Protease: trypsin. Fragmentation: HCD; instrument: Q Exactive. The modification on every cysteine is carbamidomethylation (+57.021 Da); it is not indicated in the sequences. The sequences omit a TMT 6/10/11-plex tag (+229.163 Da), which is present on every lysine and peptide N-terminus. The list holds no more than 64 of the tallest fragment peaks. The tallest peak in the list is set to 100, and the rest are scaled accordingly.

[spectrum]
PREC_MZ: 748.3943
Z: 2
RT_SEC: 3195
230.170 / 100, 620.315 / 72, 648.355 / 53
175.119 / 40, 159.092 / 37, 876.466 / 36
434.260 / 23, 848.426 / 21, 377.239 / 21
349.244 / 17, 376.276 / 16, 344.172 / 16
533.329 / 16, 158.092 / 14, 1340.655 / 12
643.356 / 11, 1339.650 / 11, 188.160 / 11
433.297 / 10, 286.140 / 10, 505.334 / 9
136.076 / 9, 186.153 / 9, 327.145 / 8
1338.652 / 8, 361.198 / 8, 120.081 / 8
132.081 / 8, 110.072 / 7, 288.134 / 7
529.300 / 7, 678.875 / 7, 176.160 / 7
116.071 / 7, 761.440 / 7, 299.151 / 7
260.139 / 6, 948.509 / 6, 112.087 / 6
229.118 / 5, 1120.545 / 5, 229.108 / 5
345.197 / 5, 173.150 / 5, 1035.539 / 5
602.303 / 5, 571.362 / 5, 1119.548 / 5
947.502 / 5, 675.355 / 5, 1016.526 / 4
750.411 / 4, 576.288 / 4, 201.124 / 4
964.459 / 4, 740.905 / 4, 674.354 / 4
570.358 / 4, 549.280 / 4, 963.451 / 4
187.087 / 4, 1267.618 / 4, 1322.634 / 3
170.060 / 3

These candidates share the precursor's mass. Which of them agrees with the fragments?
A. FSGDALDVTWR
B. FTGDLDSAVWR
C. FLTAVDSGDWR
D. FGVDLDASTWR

D, namely FGVDLDASTWR.

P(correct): 99%
Annotation: y1 = 175.119 | y2 = 361.198 | y4 = 549.280 | y5 = 620.315 | y7 = 848.426 | y8 = 963.451 | y10 = 1119.548 | b1 = 377.239 | b2 = 434.260 | b3 = 533.329 | b4 = 648.355 | b5 = 761.440 | b6 = 876.466 | b7 = 947.502 | y1-NH3 = 158.092 | y2-NH3 = 344.172 | y5-H2O = 602.303 | b8-H2O = 1016.526 | a1 = 349.244 | a3 = 505.334 | int. DL-CO = 201.124 | int. DL = 229.118 | int. TW-CO = 260.139 | int. TW = 288.134 | imm R-NH3 = 112.087 | imm F = 120.081 | imm W = 159.092 | tag ion = 230.170 | y8 13C = 964.459 | y10 13C = 1120.545